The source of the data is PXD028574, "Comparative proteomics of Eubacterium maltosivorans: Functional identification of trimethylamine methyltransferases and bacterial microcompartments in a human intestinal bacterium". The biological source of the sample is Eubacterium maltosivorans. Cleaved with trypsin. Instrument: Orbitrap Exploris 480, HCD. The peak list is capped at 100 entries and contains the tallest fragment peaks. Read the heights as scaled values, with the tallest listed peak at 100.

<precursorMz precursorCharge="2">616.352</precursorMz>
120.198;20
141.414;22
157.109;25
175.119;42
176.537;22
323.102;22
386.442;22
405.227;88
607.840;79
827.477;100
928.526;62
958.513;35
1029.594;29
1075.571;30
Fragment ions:
827.477,b7
405.227,y3
607.840,parent-NH3 2+
928.526,y8
175.119,y1
958.513,b8
157.109,y1-H2O
Best hit: RFPVVLDMVR
Probability: 0.90
Modified residues: none
Share of listed intensity explained: 72%
Bonds covered: 4 of 9
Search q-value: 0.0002
Species: Eubacterium maltosivorans
Precursor neutral mass: 1230.689 Da
Order taken from the database: R1-F2, P3-D7